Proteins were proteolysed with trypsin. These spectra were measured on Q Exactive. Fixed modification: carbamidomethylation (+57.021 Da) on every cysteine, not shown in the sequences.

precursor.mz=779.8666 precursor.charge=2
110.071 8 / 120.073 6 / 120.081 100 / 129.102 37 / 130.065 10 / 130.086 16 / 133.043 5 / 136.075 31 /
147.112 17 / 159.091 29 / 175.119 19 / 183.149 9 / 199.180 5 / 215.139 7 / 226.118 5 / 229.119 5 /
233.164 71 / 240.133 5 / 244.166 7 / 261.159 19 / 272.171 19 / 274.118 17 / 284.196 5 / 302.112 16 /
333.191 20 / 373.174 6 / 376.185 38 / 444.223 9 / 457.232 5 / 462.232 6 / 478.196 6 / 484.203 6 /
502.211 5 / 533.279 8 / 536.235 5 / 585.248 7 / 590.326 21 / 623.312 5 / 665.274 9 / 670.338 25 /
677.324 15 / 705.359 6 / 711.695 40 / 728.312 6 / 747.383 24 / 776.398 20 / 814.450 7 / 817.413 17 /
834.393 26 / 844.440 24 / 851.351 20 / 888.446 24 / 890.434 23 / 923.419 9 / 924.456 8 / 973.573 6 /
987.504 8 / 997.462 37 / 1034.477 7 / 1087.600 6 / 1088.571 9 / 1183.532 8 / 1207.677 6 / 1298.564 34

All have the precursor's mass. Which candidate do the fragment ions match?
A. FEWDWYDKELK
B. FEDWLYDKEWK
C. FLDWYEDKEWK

FLDWYEDKEWK, candidate C.

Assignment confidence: 99%
Fragment assignments:
mz,ion
120.081,Imm-F
129.102,y1-H2O
130.086,y1-NH3
136.075,Imm-Y
147.112,y1
159.091,Imm-W
229.119,internal LD
233.164,a2
261.159,b2
274.118,internal DW-CO
302.112,internal DW
333.191,y2
376.185,b3
444.223,y3-H2O
462.232,y3
502.211,internal EDKE
536.235,internal YEDK
590.326,y4
705.359,y5
834.393,y6
997.462,y7
1183.532,y8
1298.564,y9